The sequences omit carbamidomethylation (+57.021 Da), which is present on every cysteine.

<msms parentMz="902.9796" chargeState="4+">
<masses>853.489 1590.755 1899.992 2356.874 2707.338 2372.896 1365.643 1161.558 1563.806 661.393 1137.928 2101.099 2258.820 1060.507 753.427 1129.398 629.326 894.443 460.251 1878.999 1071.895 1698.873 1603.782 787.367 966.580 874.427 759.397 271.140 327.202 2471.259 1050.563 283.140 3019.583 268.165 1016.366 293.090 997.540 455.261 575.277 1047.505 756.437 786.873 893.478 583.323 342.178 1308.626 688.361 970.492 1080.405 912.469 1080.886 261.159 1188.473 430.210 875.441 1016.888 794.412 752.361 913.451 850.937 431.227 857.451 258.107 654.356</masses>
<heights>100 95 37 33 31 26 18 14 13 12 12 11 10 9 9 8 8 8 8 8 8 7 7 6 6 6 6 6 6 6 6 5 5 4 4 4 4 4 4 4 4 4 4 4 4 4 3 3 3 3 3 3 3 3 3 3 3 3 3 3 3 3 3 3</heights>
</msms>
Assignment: AQAALQAVSAVQSGNLSLPGATANEGTLLPGQSPVLR and a sodium ion in place of a proton (+21.982 Da), position not fixed by the fragments [weak, 40%] or something unlisted [weak, 60%]
Observed mass: 3607.889 Da
Ions assigned: 853.489: y8+, 1899.992: y19+, 753.427: b8+, 966.580: y9+, 271.140: b3+, 1050.563: y21++, 283.140: PGQ internal, 268.165: LPG internal, 455.261: b5+, 756.437: y7+, 893.478: b10-H2O+, 583.323: b6+, 342.178: b4+, 654.356: b7+

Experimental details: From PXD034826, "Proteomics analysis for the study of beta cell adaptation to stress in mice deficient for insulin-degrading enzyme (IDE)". The sample material stems from Mus musculus. Recorded for this sample: strain: NOD; material: pancreatic islets. The peptides come from proteins digested with trypsin. Acquired on timsTOF. These are deconvoluted peaks, so an ion of higher charge, the precursor included, can appear at its 1+ m/z.